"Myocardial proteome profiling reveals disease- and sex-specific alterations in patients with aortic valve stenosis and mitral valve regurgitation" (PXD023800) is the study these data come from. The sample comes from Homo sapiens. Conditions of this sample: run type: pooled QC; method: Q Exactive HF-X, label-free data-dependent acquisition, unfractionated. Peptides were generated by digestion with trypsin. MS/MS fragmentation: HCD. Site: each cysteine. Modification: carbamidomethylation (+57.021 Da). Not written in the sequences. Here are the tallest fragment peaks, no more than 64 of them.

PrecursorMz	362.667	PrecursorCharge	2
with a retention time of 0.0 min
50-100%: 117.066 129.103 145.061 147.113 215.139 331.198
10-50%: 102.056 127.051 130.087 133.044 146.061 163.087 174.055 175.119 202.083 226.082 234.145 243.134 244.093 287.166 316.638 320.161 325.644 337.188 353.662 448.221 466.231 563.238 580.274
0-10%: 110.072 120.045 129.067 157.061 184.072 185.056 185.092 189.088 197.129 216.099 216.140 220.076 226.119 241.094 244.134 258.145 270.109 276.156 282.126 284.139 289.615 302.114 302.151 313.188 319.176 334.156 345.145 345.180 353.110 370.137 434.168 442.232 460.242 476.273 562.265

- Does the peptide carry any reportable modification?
  Yes, the peptide is modified: oxidation to kynurenine on W6.

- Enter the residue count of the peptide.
  Length: 7 residues.

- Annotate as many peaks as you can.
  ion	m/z
y1	147.113
a2	117.066
y1-H2O	129.103
b2	145.061
y1-NH3	130.087
y5	580.274
y2	337.188
GGE internal	244.093
y2-NH3	320.161
y3-H2O	448.221
y3	466.231
y6-NH3++	325.644
b2-H2O	127.051
GGE-H2O internal	226.082
parent-H2O++	353.662
b3	202.083
imm E	102.056
b5-H2O	370.137
GGEW[+3.9949] internal	434.168
b4-H2O	241.094
y6++	334.156
y5-H2O	562.265
y2-H2O	319.176
b3-H2O	184.072
y5-NH3++	282.126

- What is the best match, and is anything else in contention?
  GSGGEW[+3.9949]K (0.90)

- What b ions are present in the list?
  b2 and b3.

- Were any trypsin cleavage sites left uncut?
  None.

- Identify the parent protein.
  Neuroblast differentiation-associated protein AHNAK (AHNAK, Q09666), residues 5592 to 5598.

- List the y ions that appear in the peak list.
  y1, y2, y3, y5 and y6.